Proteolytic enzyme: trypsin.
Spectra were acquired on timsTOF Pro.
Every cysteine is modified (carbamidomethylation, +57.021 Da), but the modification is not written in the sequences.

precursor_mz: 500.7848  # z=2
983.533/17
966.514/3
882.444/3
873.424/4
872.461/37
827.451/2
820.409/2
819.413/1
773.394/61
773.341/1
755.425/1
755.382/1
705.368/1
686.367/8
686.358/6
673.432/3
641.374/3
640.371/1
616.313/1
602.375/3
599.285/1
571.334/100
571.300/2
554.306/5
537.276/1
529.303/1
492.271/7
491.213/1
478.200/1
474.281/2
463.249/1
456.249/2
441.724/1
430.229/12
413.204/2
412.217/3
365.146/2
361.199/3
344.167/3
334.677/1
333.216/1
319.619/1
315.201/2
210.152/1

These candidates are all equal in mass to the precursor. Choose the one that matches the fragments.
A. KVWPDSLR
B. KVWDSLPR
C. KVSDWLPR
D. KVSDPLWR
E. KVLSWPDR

D (KVSDPLWR). Matches among the b and y ions: 2 for A, 3 for B, 7 for C, 9 for D and 2 for E.

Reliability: secure
Labelled peaks: b3 at 315.201, y5-H2O²⁺ at 334.677, y2-NH3 at 344.167, y2 at 361.199, b4-H2O at 412.217, b4-NH3 at 413.204, b4 at 430.229, y3 at 474.281, precursor-NH3²⁺ at 492.271, y4-NH3 at 554.306, y4 at 571.334, b6 at 640.371, y5 at 686.358, y6-H2O at 755.382, y6 at 773.394, y7 at 872.461